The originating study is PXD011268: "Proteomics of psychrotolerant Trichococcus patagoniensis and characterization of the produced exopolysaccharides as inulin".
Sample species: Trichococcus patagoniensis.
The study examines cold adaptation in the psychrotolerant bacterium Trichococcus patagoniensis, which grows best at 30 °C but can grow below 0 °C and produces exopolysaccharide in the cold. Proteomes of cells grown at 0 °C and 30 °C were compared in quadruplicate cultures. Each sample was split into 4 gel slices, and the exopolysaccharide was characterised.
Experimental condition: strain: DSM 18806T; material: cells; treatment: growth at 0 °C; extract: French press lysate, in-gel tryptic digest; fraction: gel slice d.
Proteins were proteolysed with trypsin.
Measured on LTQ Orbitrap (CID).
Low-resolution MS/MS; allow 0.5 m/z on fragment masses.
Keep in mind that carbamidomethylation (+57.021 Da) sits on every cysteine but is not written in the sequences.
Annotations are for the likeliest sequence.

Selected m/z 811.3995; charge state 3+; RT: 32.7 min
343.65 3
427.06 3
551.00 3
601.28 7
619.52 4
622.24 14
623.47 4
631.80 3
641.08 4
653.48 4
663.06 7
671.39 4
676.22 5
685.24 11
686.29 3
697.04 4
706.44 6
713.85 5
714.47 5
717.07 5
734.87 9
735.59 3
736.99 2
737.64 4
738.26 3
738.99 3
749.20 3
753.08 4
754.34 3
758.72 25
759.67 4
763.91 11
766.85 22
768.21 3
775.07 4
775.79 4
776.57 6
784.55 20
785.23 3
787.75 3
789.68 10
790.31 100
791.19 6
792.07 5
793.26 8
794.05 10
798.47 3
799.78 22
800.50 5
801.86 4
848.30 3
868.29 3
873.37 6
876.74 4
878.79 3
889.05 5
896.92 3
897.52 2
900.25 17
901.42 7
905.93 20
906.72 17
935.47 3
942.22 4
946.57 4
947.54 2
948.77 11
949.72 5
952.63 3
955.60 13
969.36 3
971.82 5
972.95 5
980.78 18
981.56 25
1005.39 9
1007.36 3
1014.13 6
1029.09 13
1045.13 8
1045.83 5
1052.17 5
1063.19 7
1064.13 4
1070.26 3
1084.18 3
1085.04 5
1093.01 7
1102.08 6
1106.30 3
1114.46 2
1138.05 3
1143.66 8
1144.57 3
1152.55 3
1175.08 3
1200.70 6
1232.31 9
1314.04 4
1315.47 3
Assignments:
mz,ion
622.24,y5
900.25,y7 +YD
763.91,y12^2
980.78,y16^2
1045.13,y17^2 +K
734.87,y18^3 +N
758.72,y19^3 +A
676.22,b7
1005.39,b10 +TEV
1232.31,b12 +LN
685.24,b13^2 +H
766.85,b14^2 +Y
905.93,b16^2 +YD
955.60,b17^2 +V
1029.09,b18^2 +F
901.42,y7 iso1
Proposed peptides:
1) SAANKGM(+15.99)TEVLNHYYDVFQTK (confidence 99%)
Theoretical neutral mass: 2431.1478 Da
Precursor error: +11.9 ppm
Matched intensity: 29%
Backbone bonds with an ion: 13 of 20
Source protein: Fructose-bisphosphate aldolase class II/tagatose 1,6-diphosphate aldolase GatY/KbaY (C8U37_11144, A0A2T5IJH8)